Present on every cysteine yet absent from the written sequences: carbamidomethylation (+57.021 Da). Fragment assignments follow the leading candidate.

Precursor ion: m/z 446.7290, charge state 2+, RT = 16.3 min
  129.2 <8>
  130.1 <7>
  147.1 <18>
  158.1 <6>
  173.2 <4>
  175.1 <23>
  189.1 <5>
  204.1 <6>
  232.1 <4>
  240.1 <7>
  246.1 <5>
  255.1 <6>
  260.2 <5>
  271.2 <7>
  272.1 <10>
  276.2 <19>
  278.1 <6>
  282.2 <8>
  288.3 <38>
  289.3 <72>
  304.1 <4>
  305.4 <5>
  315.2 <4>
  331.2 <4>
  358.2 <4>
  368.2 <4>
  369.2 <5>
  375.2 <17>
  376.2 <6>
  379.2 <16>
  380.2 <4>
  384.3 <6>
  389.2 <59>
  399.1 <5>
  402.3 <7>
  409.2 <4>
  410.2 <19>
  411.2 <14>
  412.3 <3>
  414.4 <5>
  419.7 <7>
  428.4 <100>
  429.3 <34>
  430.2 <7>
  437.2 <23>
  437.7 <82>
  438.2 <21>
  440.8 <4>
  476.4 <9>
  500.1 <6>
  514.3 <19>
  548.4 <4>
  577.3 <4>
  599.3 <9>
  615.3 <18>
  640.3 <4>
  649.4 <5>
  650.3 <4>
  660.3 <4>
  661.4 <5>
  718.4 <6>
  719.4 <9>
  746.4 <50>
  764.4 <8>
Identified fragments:
y1-H2O	129.2
y1	147.1
b2-NH3	255.1
y2-H2O	260.2
b2	272.1
y2	278.1
b3-NH3	368.2
y3	379.2
y3 13C	380.2
y6++	389.2
parent-H2O++	437.7
b4	514.3
b5	615.3
b6	746.4
Top candidate: DRLETMK
Match confidence: low, 60%
Runners-up: DRIETMK (very low, 30%)
Neutral mass: 891.443 Da

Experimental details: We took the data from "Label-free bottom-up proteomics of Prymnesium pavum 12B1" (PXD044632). Sample: Prymnesium parvum. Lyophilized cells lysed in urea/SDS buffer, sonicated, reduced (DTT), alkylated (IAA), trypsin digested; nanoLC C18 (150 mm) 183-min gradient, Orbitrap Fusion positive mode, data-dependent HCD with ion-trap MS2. The sample: strain: 12B1; material: lyophilized cell pellet; extract: tryptic peptides (urea/SDS lysate). Digest: trypsin. Fragment spectra were generated by CID and measured on Orbitrap Fusion. The fragment scans are low resolution (about ±0.5 m/z).